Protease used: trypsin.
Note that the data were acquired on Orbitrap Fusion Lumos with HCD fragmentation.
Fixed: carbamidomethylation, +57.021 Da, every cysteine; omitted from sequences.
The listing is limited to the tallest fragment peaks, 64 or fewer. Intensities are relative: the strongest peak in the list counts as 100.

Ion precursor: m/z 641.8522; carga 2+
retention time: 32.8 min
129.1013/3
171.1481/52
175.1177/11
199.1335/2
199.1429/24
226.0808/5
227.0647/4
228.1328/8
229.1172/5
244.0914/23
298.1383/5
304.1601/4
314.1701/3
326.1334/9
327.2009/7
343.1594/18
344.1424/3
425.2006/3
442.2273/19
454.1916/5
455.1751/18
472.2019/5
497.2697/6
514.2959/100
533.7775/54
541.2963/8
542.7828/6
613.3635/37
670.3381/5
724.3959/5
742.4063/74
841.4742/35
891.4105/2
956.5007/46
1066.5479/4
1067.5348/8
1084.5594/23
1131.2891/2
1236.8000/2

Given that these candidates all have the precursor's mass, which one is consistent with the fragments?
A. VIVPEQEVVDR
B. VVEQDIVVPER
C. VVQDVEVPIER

C, i.e. VVQDVEVPIER. Compare the matched b and y ions: 1 for A, 5 for B and 14 for C.

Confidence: 0.99
Identified fragments: 171.1481 a2, 175.1177 y1, 199.1429 b2, 228.1328 int(VQ), 229.1172 int(VE), 244.0914 int(QD), 304.1601 y2, 326.1334 int(DVE-H2O), 327.2009 b3, 343.1594 int(VQD), 344.1424 int(DVE), 425.2006 b4-NH3, 442.2273 b4, 472.2019 int(QDVE), 497.2697 y4-NH3, 514.2959 y4, 533.7775 y9-H2O^2, 541.2963 b5, 542.7828 y9^2, 613.3635 y5, 670.3381 b6, 724.3959 y6-H2O, 742.4063 y6, 841.4742 y7, 956.5007 y8, 1066.5479 y9-H2O, 1067.5348 y9-NH3, 1084.5594 y9